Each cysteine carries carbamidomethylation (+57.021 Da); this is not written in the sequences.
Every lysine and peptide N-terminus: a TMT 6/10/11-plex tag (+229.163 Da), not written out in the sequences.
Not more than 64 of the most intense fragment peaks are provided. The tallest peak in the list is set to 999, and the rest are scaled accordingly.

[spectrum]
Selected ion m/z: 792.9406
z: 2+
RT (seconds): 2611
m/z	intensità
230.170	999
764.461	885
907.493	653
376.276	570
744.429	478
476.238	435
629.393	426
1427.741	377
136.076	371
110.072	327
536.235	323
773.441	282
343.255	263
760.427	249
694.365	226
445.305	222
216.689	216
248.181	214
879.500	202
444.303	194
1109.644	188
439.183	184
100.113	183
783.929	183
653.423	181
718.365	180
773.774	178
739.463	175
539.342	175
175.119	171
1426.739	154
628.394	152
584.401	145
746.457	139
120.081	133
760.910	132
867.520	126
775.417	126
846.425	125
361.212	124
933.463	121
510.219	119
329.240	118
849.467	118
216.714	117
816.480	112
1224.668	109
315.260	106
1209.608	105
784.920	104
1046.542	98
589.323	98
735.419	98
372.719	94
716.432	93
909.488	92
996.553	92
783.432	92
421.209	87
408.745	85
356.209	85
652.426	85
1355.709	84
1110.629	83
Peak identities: 376.28 y1 +K, 539.34 y2 +Y, 652.43 y3 +L, 739.46 y4 +S, 867.52 y5 +Q, 996.55 y6 +E, 1109.64 y7 +L, 1224.67 y8 +D, 361.21 b1 +M, 476.24 b2 +D, 589.32 b3 +L, 718.37 b4 +E, 846.43 b5 +Q, 933.46 b6 +S, 1046.54 b7 +L, 1209.61 b8 +Y, 783.93 p-H2O^2, 136.08 Y immonium, 230.17 intact tag
Rank 1: MDLEQSLYK
Probability: 99%
Other possibilities: n/a
Modified residues: only the fixed ones | Chemical formula: C65[13C]8H119N13[15N]2O21S | Mass error: +2.0 ppm | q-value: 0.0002 | Source protein: SWI/SNF related, matrix associated, actin dependent regulator of chromatin, subfamily a, member 1 (Smarca1, A0A8I5YCJ3) | Protein positions: 712-720 | Observed mass: 1583.867 Da | Order not shown by the fragments: none

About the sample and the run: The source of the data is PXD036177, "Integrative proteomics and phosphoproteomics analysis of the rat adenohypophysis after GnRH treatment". The sample was sourced from Rattus norvegicus. Conditions of this sample: material: adenohypophysis; multiplexed conditions: negative control and GnRH (gonadorelin) treated. The digestion used trypsin. The fragmentation method was HCD, and the measurements were made on Q Exactive HF.